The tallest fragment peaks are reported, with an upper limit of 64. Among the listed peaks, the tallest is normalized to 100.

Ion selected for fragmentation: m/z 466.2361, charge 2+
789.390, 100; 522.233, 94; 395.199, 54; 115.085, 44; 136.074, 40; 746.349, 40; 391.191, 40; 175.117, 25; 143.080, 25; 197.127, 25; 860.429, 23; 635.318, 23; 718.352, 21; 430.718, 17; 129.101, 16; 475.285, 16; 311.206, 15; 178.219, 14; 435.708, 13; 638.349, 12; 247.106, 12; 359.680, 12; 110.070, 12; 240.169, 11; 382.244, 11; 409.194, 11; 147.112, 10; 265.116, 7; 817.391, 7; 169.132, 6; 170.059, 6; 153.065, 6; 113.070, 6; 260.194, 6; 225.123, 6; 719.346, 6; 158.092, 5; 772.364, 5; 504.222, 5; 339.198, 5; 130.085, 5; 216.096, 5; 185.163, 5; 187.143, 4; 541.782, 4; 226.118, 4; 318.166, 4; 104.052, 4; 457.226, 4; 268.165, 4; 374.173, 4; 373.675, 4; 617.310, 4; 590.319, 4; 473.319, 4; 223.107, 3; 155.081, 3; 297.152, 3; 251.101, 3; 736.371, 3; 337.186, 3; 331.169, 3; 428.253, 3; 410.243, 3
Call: AAAT[Dehydrated]LMSER
Reliability: very likely, 90%
Modified residues: dehydration on T4
Calculated mass: 930.4593 Da
Mass error: -1.8 ppm
Matched intensity: 63%
Bonds covered: 7 of 8
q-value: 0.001
Source protein: Band 3 anion transport protein (SLC4A1, P02730)
Protein positions: 284-292
Organism: Homo sapiens
Identified fragments:
104.052 imm. M
115.085 a2
143.080 b2
155.081 internal-AT[Dehydrated]
158.092 y1-17
169.132 internal-T[Dehydrated]L-28
175.117 y1
197.127 internal-T[Dehydrated]L
226.118 internal-AAT[Dehydrated]
268.165 internal-AT[Dehydrated]L
297.152 b4
318.166 y5(2+)
359.680 y6(2+)
382.244 a5
391.191 y3
395.199 y7(2+)
410.243 b5
430.718 y8(2+)
457.226 precursor-18(2+)
504.222 y4-18
522.233 y4
617.310 y5-18
635.318 y5
718.352 y6
772.364 y7-17
789.390 y7
860.429 y8

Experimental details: The analysed material came from Homo sapiens. The peptides come from proteins digested with trypsin. MS used: Orbitrap Fusion Lumos.